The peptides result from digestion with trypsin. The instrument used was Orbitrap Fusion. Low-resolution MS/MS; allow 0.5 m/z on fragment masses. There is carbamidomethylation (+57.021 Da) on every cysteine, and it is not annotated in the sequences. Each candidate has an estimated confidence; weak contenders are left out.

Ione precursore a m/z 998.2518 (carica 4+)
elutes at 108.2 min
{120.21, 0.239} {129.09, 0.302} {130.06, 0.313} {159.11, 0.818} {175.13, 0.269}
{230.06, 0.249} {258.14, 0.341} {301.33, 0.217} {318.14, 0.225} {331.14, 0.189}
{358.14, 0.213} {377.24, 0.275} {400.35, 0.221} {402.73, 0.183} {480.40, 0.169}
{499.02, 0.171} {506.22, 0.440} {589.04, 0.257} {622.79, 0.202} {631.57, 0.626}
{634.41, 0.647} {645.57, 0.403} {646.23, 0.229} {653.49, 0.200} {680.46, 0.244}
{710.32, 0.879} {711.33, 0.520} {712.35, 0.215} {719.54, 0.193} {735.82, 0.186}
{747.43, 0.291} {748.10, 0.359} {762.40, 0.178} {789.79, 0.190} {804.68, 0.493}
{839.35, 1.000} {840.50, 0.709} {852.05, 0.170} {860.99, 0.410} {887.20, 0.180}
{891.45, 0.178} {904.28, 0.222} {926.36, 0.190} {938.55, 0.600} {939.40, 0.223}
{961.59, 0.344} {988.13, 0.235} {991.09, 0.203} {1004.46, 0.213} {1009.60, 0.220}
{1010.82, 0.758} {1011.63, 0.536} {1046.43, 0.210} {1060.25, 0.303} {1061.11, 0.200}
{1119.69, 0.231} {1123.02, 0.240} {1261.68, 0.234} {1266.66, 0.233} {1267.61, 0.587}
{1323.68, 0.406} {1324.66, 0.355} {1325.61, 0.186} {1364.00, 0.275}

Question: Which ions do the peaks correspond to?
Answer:
175.13,y(1) +R
377.24,y(3) +TT
506.22,y(4) +E
710.32,y(6) +GF
839.35,y(7) +E
938.55,y(8) +V
1009.60,y(9) +A
1266.66,y(11) +PC
1323.68,y(12) +G
735.82,y(13) 2+ +F
891.45,b(8)
1004.46,b(9) +L
1119.69,b(10) +D
589.04,b(11) 2+ +G
645.57,b(12) 2+ +I
747.43,b(14) 2+ +FG
904.28,b(17) 2+ +LLS
1010.82,b(19) 2+ +NV
1060.25,b(20) 2+ +V
258.14,y(2)-H2O
1261.68,a(12)
120.21,imm. F
159.11,imm. W
711.33,y(6) isotope
939.40,y(8) isotope
1324.66,y(12) isotope

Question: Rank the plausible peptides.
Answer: LTKPHEANLDGIFGLLSNVVWTNFGPCAVEGFETTR (confidence 99%)

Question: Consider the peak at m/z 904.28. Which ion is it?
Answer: The peak at m/z 904.28 is b(17) 2+: the first 17 residues (LTKPHEANLDGIFGLLS), charge 2+.